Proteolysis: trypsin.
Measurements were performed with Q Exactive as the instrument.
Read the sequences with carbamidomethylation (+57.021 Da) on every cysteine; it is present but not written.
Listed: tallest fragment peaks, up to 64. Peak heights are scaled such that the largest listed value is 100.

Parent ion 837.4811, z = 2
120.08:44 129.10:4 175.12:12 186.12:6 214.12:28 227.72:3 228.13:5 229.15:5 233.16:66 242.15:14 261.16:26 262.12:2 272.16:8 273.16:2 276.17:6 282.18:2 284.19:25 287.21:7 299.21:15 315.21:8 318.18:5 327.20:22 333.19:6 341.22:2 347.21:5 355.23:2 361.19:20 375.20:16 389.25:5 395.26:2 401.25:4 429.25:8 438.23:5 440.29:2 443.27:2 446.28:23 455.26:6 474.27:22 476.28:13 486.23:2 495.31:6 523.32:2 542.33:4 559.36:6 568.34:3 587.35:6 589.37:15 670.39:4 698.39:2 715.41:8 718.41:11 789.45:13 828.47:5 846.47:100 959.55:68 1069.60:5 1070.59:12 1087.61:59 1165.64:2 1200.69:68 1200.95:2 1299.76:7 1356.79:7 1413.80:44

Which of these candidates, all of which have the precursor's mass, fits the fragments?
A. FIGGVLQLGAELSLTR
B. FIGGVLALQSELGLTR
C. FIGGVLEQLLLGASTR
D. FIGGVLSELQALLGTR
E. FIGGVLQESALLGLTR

A, FIGGVLQLGAELSLTR.

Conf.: confident
Peak annotations: 175.12 (y1), 276.17 (y2), 389.25 (y3), 476.28 (y4), 589.37 (y5), 718.41 (y6), 789.45 (y7), 846.47 (y8), 959.55 (y9), 1087.61 (y10), 1200.69 (y11), 1299.76 (y12), 1356.79 (y13), 1413.80 (y14), 261.16 (b2), 318.18 (b3), 375.20 (b4), 474.27 (b5), 587.35 (b6), 715.41 (b7), 1069.60 (y10-H2O), 1070.59 (y10-NH3), 698.39 (b7-NH3), 233.16 (a2), 347.21 (a4), 446.28 (a5), 559.36 (a6), 828.47 (p-H2O++), 214.12 (GGV internal), 228.13 (IGG internal), 242.15 (LQ internal), 327.20 (IGGV internal), 341.22 (VLQ internal), 355.23 (LQL internal), 120.08 (imm(F))